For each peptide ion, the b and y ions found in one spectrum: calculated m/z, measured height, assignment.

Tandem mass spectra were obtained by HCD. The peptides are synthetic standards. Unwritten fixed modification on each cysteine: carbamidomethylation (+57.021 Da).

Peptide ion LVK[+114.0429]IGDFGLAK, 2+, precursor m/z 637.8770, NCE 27
147.11, 50 (y1)
213.16, 130 (b2)
218.15, 80 (y2)
331.23, 20 (y3)
388.26, 30 (y4)
455.30, 410 (b3)
531.80, 999 (y9²⁺)
535.32, 160 (y5)
568.38, 140 (b4)
581.33, 300 (y10²⁺)
625.40, 10 (b5)
650.35, 50 (y6)
707.37, 659 (y7)
740.43, 30 (b6)
820.46, 739 (y8)
944.52, 20 (b8)
1057.60, 30 (b9)
1062.59, 490 (y9)
1128.64, 30 (b10)
1161.66, 20 (y10)

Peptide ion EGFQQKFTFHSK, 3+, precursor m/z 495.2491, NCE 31
147.11, 163 (y1)
186.11, 76 (y3²⁺)
187.07, 54 (b2)
234.14, 586 (y2)
259.64, 87 (y4²⁺)
310.16, 76 (y5²⁺)
371.20, 662 (y3)
383.70, 87 (y6²⁺)
447.75, 271 (y7²⁺)
511.77, 98 (y8²⁺)
518.27, 684 (y4)
575.80, 109 (y9²⁺)
619.32, 999 (y5)
649.34, 152 (y10²⁺)
669.32, 109 (b11²⁺)
677.85, 206 (y11²⁺)
718.35, 22 (b6)
766.39, 739 (y6)
894.48, 130 (y7)
1022.54, 43 (y8)

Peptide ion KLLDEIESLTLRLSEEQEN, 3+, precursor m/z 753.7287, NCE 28
133.06, 999 (y1)
242.19, 90 (b2)
262.10, 190 (y2)
355.27, 60 (b3)
390.16, 80 (y3)
470.30, 80 (b4)
571.82, 60 (b10²⁺)
599.34, 120 (b5)
609.80, 50 (y10²⁺)
706.41, 509 (b12²⁺)
712.42, 170 (b6)
762.95, 290 (b13²⁺)
806.47, 420 (b14²⁺)
841.47, 170 (b7)
870.99, 789 (b15²⁺)
928.50, 190 (b8)
935.51, 939 (b16²⁺)
999.54, 909 (b17²⁺)
1009.50, 80 (y17²⁺)
1041.58, 120 (b9)
1064.06, 819 (b18²⁺)

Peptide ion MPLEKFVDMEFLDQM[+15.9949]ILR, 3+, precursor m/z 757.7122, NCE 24
175.12, 271 (y1)
229.10, 34 (b2)
288.20, 169 (y2)
338.69, 34 (y5²⁺)
342.18, 51 (b3)
396.21, 85 (y6²⁺)
401.29, 102 (y3)
452.75, 169 (y7²⁺)
471.23, 34 (b4)
480.75, 51 (b8²⁺)
526.28, 271 (y8²⁺)
546.27, 68 (b9²⁺)
548.32, 135 (y4)
590.81, 34 (y9²⁺)
599.32, 34 (b5)
610.79, 356 (b10²⁺)
656.33, 17 (y10²⁺)
676.38, 271 (y5)
684.32, 491 (b11²⁺)
740.86, 169 (b12²⁺)
746.39, 85 (b6)
791.41, 999 (y6)
798.38, 203 (b13²⁺)
845.46, 85 (b7)
862.41, 68 (b14²⁺)
904.49, 559 (y7)
935.92, 68 (b15²⁺)
960.49, 85 (b8)
965.48, 51 (y15²⁺)
992.47, 85 (b16²⁺)
1022.02, 85 (y16²⁺)
1049.01, 51 (b17²⁺)
1051.56, 322 (y8)
1070.54, 288 (y17²⁺)
1091.53, 85 (b9)
1180.60, 85 (y9)
1220.57, 237 (b10)
1311.64, 17 (y10)
1367.64, 119 (b11)
1426.67, 17 (y11)
1480.72, 34 (b12)

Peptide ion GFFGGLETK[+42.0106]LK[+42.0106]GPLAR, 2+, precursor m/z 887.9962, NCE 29
175.12, 140 (y1)
205.10, 120 (b2)
246.16, 110 (y2)
352.17, 50 (b3)
409.19, 40 (b4)
456.29, 250 (y4)
466.21, 60 (b5)
513.31, 999 (y5)
534.33, 20 (y9²⁺)
579.29, 70 (b6)
683.42, 519 (y6)
708.34, 40 (b7)
785.95, 30 (y14²⁺)
796.50, 470 (y7)
809.38, 30 (b8)
966.61, 260 (y8)
979.49, 30 (b9)
1067.66, 500 (y9)
1092.57, 30 (b10)
1196.70, 470 (y10)
1262.68, 30 (b11)
1309.78, 80 (y11)
1366.81, 100 (y12)
1423.83, 170 (y13)
1570.90, 20 (y14)

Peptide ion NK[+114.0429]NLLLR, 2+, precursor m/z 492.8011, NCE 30
175.12, 240 (y1)
288.20, 230 (y2)
357.19, 180 (b2)
401.29, 270 (y3)
435.78, 300 (y6²⁺)
471.23, 40 (b3)
514.37, 250 (y4)
584.32, 30 (b4)
628.41, 999 (y5)
697.40, 30 (b5)
810.48, 10 (b6)
870.55, 110 (y6)

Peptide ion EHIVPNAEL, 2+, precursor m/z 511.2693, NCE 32
132.10, 360 (y1)
261.14, 40 (y2)
267.11, 370 (b2)
288.66, 30 (b5²⁺)
345.68, 60 (b6²⁺)
380.19, 929 (b3)
381.20, 190 (b7²⁺)
479.26, 999 (b4)
543.28, 60 (y5)
576.31, 70 (b5)
690.36, 400 (b6)
761.39, 310 (b7)
890.44, 100 (b8)

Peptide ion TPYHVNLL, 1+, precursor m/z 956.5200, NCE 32
199.11, 70 (b2)
499.23, 999 (b4)
595.36, 360 (y5)
598.30, 440 (b5)
712.34, 260 (b6)
825.43, 290 (b7)

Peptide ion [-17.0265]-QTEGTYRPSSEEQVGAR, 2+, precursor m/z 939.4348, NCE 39
175.12, 769 (y1)
213.09, 160 (b2)
246.16, 80 (y2)
303.18, 220 (y3)
342.13, 170 (b3)
399.15, 220 (b4)
402.25, 160 (y4)
500.20, 350 (b5)
530.30, 290 (y5)
608.31, 40 (y11²⁺)
659.35, 240 (y6)
663.26, 10 (b6)
689.84, 50 (y12²⁺)
768.87, 200 (y14²⁺)
788.39, 60 (y7)
819.36, 260 (b7)
833.40, 30 (y15²⁺)
875.42, 120 (y8)
916.42, 10 (b8)
962.45, 150 (y9)
1003.45, 30 (b9)
1059.51, 999 (y10)
1090.48, 50 (b10)
1219.52, 140 (b11)
1348.57, 190 (b12)
1476.62, 100 (b13)
1575.69, 20 (b14)
1632.71, 30 (b15)
1703.75, 20 (b16)

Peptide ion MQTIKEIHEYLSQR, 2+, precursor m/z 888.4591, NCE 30
175.12, 210 (y1)
260.11, 460 (b2)
361.15, 599 (b3)
390.21, 100 (y3)
474.24, 80 (b4)
503.29, 180 (y4)
651.84, 509 (y10²⁺)
666.36, 210 (y5)
708.39, 100 (y11²⁺)
731.38, 280 (b6)
758.91, 779 (y12²⁺)
795.40, 270 (y6)
822.94, 90 (y13²⁺)
844.46, 260 (b7)
932.46, 999 (y7)
981.52, 70 (b8)
1045.54, 470 (y8)
1110.56, 90 (b9)
1174.59, 999 (y9)
1302.68, 699 (y10)
1415.76, 110 (y11)
1516.81, 260 (y12)

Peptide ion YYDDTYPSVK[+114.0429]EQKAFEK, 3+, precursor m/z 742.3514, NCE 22
327.13, 180 (b2)
442.16, 60 (b3)
557.19, 30 (b4)
561.30, 10 (y8²⁺)
658.24, 30 (b5)
702.88, 300 (y11²⁺)
784.41, 130 (y12²⁺)
821.30, 20 (b6)
834.93, 130 (y13²⁺)
892.45, 170 (y14²⁺)
949.96, 999 (y15²⁺)
1031.49, 170 (y16²⁺)
1121.59, 10 (y8)
1404.75, 20 (y11)

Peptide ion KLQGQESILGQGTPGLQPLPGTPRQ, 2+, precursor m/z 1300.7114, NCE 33
147.08, 50 (y1)
242.19, 70 (b2)
303.18, 30 (y2)
370.24, 200 (b3)
400.23, 400 (y3)
427.27, 60 (b4)
501.28, 60 (y4)
555.32, 90 (b5)
558.30, 90 (y5)
655.35, 999 (y6)
684.37, 120 (b6)
768.44, 60 (y7)
771.40, 130 (b7)
804.44, 10 (b16²⁺)
865.49, 659 (y8)
868.47, 30 (b17²⁺)
884.48, 130 (b8)
993.55, 120 (y9)
997.57, 80 (b9)
1054.59, 30 (b10)
1106.63, 20 (y10)
1163.65, 30 (y11)
1182.65, 30 (b11)
1260.71, 320 (y12)

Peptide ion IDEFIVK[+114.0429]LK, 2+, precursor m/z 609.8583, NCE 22
147.11, 110 (y1)
229.12, 460 (b2)
260.20, 170 (y2)
358.16, 400 (b3)
431.28, 20 (y6²⁺)
495.80, 260 (y7²⁺)
502.33, 450 (y3)
505.23, 450 (b4)
553.32, 200 (y8²⁺)
601.40, 999 (y4)
618.31, 330 (b5)
714.49, 689 (y5)
717.38, 140 (b6)
861.56, 549 (y6)
959.52, 120 (b7)
990.60, 490 (y7)
1072.60, 130 (b8)
1105.63, 360 (y8)

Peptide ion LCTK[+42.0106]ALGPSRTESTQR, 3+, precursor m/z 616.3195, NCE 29
175.12, 20 (y1)
246.13, 70 (y4²⁺)
274.12, 170 (b2)
375.17, 20 (b3)
491.26, 30 (y4)
531.27, 100 (y9²⁺)
545.28, 10 (b4)
559.78, 380 (y10²⁺)
616.31, 470 (b5)
651.84, 430 (y12²⁺)
721.35, 10 (y6)
736.89, 290 (y13²⁺)
787.42, 999 (y14²⁺)
867.43, 230 (y15²⁺)